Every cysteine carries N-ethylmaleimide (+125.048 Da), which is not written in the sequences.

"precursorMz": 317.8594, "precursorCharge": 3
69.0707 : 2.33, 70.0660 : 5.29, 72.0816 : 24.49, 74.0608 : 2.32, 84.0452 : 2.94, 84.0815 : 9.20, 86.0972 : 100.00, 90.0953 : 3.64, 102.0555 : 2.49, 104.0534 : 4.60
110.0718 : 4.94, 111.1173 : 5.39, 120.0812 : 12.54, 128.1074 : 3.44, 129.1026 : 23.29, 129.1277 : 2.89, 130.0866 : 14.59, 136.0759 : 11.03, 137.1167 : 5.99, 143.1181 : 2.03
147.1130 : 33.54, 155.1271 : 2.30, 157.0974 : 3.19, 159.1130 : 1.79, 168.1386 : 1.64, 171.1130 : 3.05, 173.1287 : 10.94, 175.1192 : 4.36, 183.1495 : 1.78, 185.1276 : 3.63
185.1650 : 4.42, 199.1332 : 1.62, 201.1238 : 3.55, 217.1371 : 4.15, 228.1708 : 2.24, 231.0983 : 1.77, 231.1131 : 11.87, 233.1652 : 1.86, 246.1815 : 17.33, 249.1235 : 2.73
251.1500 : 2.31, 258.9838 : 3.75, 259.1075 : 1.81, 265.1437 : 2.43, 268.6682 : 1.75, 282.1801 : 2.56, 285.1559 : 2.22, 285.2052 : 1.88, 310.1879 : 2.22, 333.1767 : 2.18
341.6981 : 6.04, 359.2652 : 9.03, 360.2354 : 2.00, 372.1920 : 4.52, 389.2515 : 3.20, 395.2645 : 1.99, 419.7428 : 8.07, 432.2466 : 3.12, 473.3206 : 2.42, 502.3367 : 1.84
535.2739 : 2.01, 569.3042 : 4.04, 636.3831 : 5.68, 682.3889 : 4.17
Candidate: LGVLHVGQ[Deamidated]K
Match confidence: almost certain
Modified residues: deamidation on Q8; Formula: C43H74N12O12; Mass error: +1.5 ppm; Intensity explained: 57%; Protein's organism: Drosophila melanogaster; Order not shown by the fragments: G7-Q8
Labelled peaks: [(86.10, "Imm-L/I"), (147.11, "y1"), (72.08, "Imm-V"), (129.10, "y1-18"), (130.09, "y1-17"), (84.08, "Imm-K-17"), (419.74, "y8^2"), (341.70, "y6^2"), (110.07, "Imm-H"), (682.39, "y6"), (569.30, "y5"), (157.10, "int. GV"), (432.25, "y4"), (171.11, "b2"), (74.06, "y1^2"), (251.15, "int. LH"), (285.16, "y5^2"), (333.18, "y3"), (143.12, "a2")]

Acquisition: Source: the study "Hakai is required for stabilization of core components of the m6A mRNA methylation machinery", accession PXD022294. The sample under study is from Drosophila melanogaster. The sample: strain: S2R+; material: cells; silac mix: Hakai knockdown (heavy) vs lacZ control knockdown (light), forward. The proteins were cleaved with trypsin. Acquisition: HCD on Q Exactive Plus.